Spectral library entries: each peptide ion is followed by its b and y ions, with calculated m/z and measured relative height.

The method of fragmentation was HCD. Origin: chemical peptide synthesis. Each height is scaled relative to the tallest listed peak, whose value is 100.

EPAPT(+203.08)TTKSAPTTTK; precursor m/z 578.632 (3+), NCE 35
m/z 147.11, int 33, label y1+
m/z 175.11, int 2, label y3++
m/z 227.10, int 6, label b2+
m/z 248.16, int 54, label y2+
m/z 274.16, int 6, label y5++
m/z 298.14, int 3, label b3+
m/z 349.21, int 30, label y3+
m/z 417.24, int 2, label y8++
m/z 450.26, int 13, label y4+
m/z 467.76, int 2, label y9++
m/z 518.29, int 17, label y10++
m/z 547.31, int 100, label y5+
m/z 618.35, int 46, label y6+
m/z 670.35, int 4, label y11++
m/z 705.38, int 72, label y7+
m/z 833.47, int 45, label y8+
m/z 934.52, int 50, label y9+
m/z 1035.57, int 43, label y10+

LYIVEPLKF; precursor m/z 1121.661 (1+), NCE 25
m/z 277.15, int 9, label b2+
m/z 294.18, int 13, label y2+
m/z 390.24, int 12, label b3+
m/z 489.31, int 8, label b4+
m/z 504.32, int 100, label y4+
m/z 618.35, int 16, label b5+
m/z 633.36, int 16, label y5+
m/z 715.40, int 7, label b6+
m/z 732.43, int 13, label y6+
m/z 828.49, int 11, label b7+
m/z 845.51, int 4, label y7+
m/z 956.58, int 14, label b8+

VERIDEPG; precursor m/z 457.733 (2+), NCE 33
m/z 173.09, int 100, label y2+
m/z 229.12, int 3, label b2+
m/z 307.17, int 3, label b5++
m/z 371.69, int 1, label b6++
m/z 385.22, int 16, label b3+
m/z 498.30, int 3, label b4+
m/z 613.33, int 78, label b5+
m/z 686.35, int 5, label y6+
m/z 742.37, int 90, label b6+
m/z 815.39, int 7, label y7+

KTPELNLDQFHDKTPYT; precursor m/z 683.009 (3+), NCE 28
m/z 120.07, int 14, label y1+
m/z 230.15, int 26, label b2+
m/z 283.13, int 8, label y2+
m/z 380.18, int 40, label y3+
m/z 431.21, int 6, label y7++
m/z 456.25, int 4, label b4+
m/z 481.23, int 8, label y4+
m/z 568.77, int 4, label y9++
m/z 609.32, int 8, label y5+
m/z 626.29, int 4, label y10++
m/z 662.34, int 4, label b11++
m/z 719.85, int 8, label b12++
m/z 724.35, int 6, label y6+
m/z 739.85, int 4, label y12++
m/z 783.90, int 4, label b13++
m/z 796.39, int 18, label y13++
m/z 834.42, int 8, label b14++
m/z 860.91, int 8, label y14++
m/z 861.41, int 16, label y7+
m/z 909.44, int 100, label y15++
m/z 911.48, int 6, label b8+
m/z 959.96, int 18, label y16++
m/z 964.48, int 6, label b16++
m/z 1039.54, int 4, label b9+
m/z 1251.56, int 4, label y10+
m/z 1438.70, int 8, label b12+

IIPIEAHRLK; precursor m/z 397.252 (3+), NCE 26
m/z 147.11, int 3, label y1+
m/z 227.18, int 10, label b2+
m/z 260.20, int 2, label y2+
m/z 377.22, int 5, label y6++
m/z 416.30, int 2, label y3+
m/z 433.76, int 9, label y7++
m/z 482.29, int 100, label y8++
m/z 538.83, int 4, label y9++
m/z 553.36, int 5, label y4+
m/z 624.39, int 9, label y5+
m/z 753.44, int 28, label y6+
m/z 866.52, int 6, label y7+